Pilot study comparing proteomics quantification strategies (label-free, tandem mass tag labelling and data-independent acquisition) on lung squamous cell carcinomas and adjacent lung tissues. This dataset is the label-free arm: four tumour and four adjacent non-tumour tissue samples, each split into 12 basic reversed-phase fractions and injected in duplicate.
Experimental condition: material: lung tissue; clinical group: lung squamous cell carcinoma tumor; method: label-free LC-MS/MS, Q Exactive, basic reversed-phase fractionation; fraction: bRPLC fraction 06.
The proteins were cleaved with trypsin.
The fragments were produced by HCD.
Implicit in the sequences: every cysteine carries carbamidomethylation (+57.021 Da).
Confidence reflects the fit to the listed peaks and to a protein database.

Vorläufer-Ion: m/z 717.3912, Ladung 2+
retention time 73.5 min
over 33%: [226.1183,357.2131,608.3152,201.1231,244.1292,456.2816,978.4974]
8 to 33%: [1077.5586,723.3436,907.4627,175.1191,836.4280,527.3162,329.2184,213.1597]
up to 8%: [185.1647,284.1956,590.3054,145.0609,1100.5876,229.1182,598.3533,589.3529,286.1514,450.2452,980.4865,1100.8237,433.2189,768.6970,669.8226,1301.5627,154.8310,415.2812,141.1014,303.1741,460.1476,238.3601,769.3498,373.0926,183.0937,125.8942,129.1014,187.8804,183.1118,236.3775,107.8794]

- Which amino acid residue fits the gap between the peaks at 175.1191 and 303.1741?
  A gap of 128.0550 fits glutamine (Q), residue mass 128.0586.

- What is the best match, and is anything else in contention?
  * [Carbamyl]-TVIVAALDGTFQR (99%)

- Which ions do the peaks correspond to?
  145.0609 b1; 175.1191 y1; 185.1647 internal VI-CO; 201.1231 internal LD-CO; 213.1597 internal VI; 226.1183 b2-H2O; 229.1182 internal LD; 244.1292 b2; 284.1956 internal IVA; 286.1514 y2-NH3; 303.1741 y2; 329.2184 a3; 357.2131 b3; 433.2189 y3-NH3; 450.2452 y3; 456.2816 b4; 527.3162 b5; 590.3054 y5-H2O; 598.3533 b6; 608.3152 y5; 723.3436 y6; 836.4280 y7; 907.4627 y8; 978.4974 y9; 1077.5586 y10

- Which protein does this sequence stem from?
  Thymidine kinase, cytosolic (TK1, P04183), residues 118 to 130.

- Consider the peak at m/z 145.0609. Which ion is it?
  Assignment for m/z 145.0609: b1, i.e. the first residue (T), charge 1+.